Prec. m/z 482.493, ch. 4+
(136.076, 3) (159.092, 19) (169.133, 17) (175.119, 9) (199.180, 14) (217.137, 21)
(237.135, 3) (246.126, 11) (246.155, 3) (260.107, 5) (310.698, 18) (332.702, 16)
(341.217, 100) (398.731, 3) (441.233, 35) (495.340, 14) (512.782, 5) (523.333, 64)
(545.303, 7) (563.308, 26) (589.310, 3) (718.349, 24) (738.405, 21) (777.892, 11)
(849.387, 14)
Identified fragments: y5^2+ 341.217 | y9^2+ 563.308 | immonium W 159.092 | y5-17^2+ 332.702 | y13^2+ 777.892 | y1 175.119 | y8^2+ 512.782 | b2 260.107 | y6^2+ 398.731
Potential peptides:
#1 VC(+57.02)IGEGWTLDDPRRPR | high
Theoretical neutral mass: 1925.9530 Da | Share of listed intensity explained: 42% | Source protein: DNA polymerase III subunit alpha (dnaEA, Q88MG5) | Location: 216-231 | Observed mass: 1925.943 Da | Residues the ladder does not order: V1-C2, G4-W7, L9-D10, P12-P15

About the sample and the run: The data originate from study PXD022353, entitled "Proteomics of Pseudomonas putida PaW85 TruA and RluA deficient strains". Sampled organism(s): Pseudomonas putida KT2440. Cleavage enzyme: trypsin. Data were collected on LTQ Orbitrap XL.